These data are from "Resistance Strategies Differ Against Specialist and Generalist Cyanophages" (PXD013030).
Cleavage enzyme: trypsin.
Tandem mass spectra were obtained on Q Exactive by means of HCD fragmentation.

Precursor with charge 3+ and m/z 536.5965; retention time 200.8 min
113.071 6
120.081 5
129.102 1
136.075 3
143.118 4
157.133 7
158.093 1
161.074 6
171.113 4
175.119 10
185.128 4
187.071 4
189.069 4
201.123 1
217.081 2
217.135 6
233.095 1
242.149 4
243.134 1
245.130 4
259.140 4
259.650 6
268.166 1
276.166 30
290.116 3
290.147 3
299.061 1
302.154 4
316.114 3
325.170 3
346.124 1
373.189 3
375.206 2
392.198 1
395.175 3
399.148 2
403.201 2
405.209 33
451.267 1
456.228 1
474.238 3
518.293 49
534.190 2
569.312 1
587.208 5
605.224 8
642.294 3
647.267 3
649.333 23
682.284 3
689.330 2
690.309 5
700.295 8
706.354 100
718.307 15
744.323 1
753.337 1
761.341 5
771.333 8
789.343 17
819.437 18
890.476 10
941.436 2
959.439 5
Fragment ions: 175.119 (y1), 276.166 (y2), 405.209 (y3), 518.293 (y4), 259.650 (y4^2), 649.333 (y5), 325.170 (y5^2), 706.354 (y6), 819.437 (y7), 890.476 (y8), 187.071 (b2), 316.114 (b3), 605.224 (b6), 718.307 (b7), 789.343 (b8), 158.093 (y1-17), 259.140 (y2-17), 689.330 (y6-17), 399.148 (b4-18), 587.208 (b6-18), 700.295 (b7-18), 771.333 (b8-18), 941.436 (b10-18), 690.309 (a7), 143.118 (internal GI-28), 157.133 (internal IA-28), 161.074 (internal MG-28), 171.113 (internal GI), 185.128 (internal IA), 189.069 (internal MG), 217.135 (internal MI-28), 233.095 (internal TM), 242.149 (internal GIA), 243.134 (internal IE), 245.130 (internal MI), 290.116 (internal TMG), 302.154 (internal MGI), 346.124 (internal N(+0.98)ET), 373.189 (internal MGIA), 403.201 (internal TMGI)
Best candidate: AN(+0.98)ETMGIALGMIETR
Confidence: 0.98
Modified residues: deamidation on N2; Error: -1.1 ppm; Cleavages seen: 11 of 14; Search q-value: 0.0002; Order not shown by the fragments: A1-N2, T4-G6